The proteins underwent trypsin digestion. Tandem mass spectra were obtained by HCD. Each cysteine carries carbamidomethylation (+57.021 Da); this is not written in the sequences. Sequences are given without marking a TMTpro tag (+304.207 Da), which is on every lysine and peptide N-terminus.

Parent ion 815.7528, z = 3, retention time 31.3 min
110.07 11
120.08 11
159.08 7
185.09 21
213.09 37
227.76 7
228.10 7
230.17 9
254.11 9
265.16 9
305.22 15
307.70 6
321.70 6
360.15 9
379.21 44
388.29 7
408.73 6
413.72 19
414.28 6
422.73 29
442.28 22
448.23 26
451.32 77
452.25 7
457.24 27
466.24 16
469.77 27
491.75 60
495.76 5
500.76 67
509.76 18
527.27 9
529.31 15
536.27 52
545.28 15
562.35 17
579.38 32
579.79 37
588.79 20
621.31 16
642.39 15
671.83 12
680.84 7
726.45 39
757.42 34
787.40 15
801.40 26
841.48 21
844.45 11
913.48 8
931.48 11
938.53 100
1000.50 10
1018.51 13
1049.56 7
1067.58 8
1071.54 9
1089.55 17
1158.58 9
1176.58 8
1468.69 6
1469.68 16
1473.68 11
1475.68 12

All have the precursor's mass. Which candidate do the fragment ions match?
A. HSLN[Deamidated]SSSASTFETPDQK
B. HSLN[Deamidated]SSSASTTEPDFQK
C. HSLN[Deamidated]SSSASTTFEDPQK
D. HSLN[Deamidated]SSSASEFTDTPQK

The answer is HSLN[Deamidated]SSSASTTEPDFQK, option B. Count of matched b and y ions: 20 for A, 25 for B, 21 for C and 20 for D.

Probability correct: 99%
Interpreted peaks: y1 at 451.32 | y2 at 579.38 | y3 at 726.45 | y4 at 841.48 | y5 at 938.53 | y5^2 at 469.77 | y6 at 1067.58 | y12^2 at 801.40 | b1 at 442.28 | b2 at 529.31 | b2^2 at 265.16 | b3 at 642.39 | b3^2 at 321.70 | b4 at 757.42 | b4^2 at 379.21 | b5 at 844.45 | b5^2 at 422.73 | b6 at 931.48 | b6^2 at 466.24 | b7 at 1018.51 | b7^2 at 509.76 | b8 at 1089.55 | b8^2 at 545.28 | b9 at 1176.58 | b9^2 at 588.79 | y2-17 at 562.35 | y6-18 at 1049.56 | b5-18^2 at 413.72 | b6-18 at 913.48 | b6-18^2 at 457.24 | b7-18 at 1000.50 | b7-18^2 at 500.76 | b8-18 at 1071.54 | b8-18^2 at 536.27 | b9-18 at 1158.58 | b9-18^2 at 579.79 | b11-18^2 at 680.84 | a1 at 414.28 | int. SA at 159.08 | int. PD-28 at 185.09 | int. PD at 213.09 | int. PDF at 360.15 | imm H at 110.07 | imm F at 120.08 | cleaved tag at 305.22